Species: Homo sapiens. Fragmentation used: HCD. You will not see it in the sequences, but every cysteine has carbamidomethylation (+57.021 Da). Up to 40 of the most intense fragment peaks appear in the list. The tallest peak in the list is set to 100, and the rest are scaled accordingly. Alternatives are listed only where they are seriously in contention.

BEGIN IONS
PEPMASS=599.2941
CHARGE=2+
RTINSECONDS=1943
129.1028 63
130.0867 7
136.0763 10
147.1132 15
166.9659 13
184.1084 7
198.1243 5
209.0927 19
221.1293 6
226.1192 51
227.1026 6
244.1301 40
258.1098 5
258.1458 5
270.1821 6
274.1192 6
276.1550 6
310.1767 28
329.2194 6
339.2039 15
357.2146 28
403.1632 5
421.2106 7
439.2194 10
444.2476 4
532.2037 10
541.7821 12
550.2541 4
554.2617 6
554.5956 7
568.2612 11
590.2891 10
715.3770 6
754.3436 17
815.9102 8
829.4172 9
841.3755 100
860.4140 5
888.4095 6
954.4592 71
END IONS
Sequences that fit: {"DKISWEEYK": "99%"}
Calculated mass: 1196.5714 Da
Precursor error: +1.9 ppm
Cleavages seen: 8 of 8
Observed mass: 1196.574 Da
Residues whose order the peaks leave open: none
Peaks accounted for:
mz,ion
129.1028,y1-H2O
130.0867,y1-NH3
136.0763,imm Y
147.1132,y1
226.1192,b2-H2O
227.1026,b2-NH3
244.1301,b2
274.1192,internal-SW
310.1767,y2
329.2194,a3
339.2039,b3-H2O
357.2146,b3
403.1632,internal-SWE
421.2106,y3-H2O
439.2194,y3
444.2476,b4
532.2037,internal-SWEE
541.7821,y8^2+
550.2541,y4-H2O
568.2612,y4
590.2891,p-H2O^2+
754.3436,y5
841.3755,y6
860.4140,a7
888.4095,b7
954.4592,y7